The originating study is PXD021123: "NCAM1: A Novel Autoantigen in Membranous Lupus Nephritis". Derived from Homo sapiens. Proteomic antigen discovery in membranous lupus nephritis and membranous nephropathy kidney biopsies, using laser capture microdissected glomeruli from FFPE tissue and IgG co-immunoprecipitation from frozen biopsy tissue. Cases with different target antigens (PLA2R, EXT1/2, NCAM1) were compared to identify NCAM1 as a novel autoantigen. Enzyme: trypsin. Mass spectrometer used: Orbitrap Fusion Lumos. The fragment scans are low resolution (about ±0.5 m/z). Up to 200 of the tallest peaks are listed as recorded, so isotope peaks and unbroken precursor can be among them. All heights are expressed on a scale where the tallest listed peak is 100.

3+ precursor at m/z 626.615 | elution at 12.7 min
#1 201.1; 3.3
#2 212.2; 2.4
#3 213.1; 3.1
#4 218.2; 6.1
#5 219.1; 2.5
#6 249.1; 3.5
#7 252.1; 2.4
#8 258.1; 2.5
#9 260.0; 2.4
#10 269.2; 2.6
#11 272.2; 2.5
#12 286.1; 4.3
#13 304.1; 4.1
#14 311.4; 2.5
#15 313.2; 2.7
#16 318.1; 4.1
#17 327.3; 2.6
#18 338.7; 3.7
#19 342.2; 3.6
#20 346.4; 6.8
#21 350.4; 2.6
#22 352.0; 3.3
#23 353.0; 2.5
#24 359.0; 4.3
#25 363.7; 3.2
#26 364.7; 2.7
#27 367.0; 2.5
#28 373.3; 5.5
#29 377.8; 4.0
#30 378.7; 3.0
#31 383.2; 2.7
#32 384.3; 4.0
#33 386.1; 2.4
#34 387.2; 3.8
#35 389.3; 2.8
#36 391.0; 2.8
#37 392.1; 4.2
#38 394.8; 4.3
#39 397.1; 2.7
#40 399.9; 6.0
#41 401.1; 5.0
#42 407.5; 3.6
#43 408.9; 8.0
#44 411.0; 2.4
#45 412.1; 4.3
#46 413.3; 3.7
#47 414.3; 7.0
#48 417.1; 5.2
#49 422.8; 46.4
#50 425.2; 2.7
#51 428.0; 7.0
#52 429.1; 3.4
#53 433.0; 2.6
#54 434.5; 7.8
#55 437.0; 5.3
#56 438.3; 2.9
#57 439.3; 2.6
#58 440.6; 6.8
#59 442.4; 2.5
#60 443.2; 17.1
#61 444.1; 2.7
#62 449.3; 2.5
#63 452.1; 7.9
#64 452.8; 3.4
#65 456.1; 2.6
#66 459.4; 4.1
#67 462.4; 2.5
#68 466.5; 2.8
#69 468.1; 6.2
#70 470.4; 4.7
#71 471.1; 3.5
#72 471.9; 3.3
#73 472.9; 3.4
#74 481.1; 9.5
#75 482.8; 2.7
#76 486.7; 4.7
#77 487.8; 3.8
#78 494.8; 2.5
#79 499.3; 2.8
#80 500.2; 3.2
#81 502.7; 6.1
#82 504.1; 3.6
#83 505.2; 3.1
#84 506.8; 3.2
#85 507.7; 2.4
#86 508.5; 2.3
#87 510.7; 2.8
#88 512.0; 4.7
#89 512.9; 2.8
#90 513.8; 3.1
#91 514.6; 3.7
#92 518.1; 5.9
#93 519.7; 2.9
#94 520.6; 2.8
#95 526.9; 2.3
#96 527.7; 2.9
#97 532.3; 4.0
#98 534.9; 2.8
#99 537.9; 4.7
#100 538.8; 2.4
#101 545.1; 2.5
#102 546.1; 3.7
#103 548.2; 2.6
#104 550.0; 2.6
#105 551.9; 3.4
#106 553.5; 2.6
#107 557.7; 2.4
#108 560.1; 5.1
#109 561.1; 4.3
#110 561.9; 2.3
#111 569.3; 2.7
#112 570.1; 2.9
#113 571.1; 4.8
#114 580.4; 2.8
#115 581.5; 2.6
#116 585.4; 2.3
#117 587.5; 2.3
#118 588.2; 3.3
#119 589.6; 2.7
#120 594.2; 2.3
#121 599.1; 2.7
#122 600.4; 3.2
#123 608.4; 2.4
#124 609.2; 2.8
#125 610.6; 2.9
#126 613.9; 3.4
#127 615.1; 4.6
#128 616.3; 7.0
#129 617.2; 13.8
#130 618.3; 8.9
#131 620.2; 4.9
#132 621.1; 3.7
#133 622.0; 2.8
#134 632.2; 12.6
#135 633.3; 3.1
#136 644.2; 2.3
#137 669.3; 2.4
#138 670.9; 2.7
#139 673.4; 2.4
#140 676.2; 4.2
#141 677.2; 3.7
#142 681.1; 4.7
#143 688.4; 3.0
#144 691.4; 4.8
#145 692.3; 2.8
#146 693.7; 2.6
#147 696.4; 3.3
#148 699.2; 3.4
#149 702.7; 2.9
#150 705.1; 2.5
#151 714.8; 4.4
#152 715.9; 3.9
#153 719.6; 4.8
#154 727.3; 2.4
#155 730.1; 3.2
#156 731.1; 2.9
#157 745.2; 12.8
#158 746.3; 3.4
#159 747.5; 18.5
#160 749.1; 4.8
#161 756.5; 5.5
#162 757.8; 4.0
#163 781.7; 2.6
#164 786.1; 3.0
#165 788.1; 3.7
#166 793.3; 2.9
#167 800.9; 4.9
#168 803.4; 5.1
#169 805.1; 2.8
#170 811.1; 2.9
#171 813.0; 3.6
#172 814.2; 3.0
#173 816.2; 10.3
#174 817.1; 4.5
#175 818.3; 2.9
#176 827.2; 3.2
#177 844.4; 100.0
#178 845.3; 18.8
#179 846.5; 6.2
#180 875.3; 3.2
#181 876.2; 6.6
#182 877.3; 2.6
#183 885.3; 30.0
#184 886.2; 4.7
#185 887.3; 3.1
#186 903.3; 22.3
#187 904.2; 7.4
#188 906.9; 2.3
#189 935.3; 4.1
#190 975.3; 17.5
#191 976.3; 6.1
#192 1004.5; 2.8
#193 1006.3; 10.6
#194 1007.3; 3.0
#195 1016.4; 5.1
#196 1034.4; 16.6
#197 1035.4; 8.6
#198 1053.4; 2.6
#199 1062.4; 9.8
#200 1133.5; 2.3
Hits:
#1 ERN(deam)TDQASMPDNTAAQK (prob. 90%)
#2 ERNTDQ(deam)ASMPDNTAAQK (prob. 10%)
The doubt is over which residue is modified.
Mods: deamidation on N3; Bonds covered: 7 of 16; Stretches of unproven order: E1-R2, N3-D5, P10-D11, N12-K17
Fragment ions for the leading candidate: b2 at 286.1; y8++ at 422.8; b8-H2O++ at 443.2; b5 at 617.2; y6 at 632.2; y6 iso1 at 633.3; b6 at 745.2; b6 iso1 at 746.3; b7 at 816.2; b7 iso1 at 817.1; y8 at 844.4; y8 iso1 at 845.3; b8-H2O at 885.3; b8-H2O iso1 at 886.2; b8 at 903.3; b8 iso1 at 904.2; y9 at 975.3; y9 iso1 at 976.3; b9 at 1034.4; b9 iso1 at 1035.4; y10 at 1062.4; y11 at 1133.5